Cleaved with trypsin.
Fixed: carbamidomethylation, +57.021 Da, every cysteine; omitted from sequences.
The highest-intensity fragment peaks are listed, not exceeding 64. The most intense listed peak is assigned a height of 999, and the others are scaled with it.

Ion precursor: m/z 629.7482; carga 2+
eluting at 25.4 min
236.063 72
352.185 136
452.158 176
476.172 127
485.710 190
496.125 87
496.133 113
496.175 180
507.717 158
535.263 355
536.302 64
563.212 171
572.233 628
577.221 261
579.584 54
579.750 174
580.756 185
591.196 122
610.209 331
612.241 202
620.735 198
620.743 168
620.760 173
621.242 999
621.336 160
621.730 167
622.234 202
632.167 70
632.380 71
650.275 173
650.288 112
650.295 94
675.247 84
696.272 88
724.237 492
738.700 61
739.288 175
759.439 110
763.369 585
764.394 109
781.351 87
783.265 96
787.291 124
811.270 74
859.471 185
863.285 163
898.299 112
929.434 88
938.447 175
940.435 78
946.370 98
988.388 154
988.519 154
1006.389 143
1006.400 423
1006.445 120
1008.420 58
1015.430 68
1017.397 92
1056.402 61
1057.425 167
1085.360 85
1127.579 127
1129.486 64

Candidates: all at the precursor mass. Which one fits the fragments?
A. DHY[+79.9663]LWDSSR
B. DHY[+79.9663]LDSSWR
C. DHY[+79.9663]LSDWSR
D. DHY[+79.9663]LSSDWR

B fits best.

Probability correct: 99%
Peak identities: 496.125: b3, 535.263: y4, 572.233: y8²⁺, 580.756: p-H3PO4²⁺, 591.196: b4-H2O, 620.743: p-H2O²⁺, 621.242: p-NH3²⁺, 650.288: y5, 724.237: b5, 763.369: y6, 811.270: b6, 898.299: b7, 988.388: y7-H2O, 1006.400: y7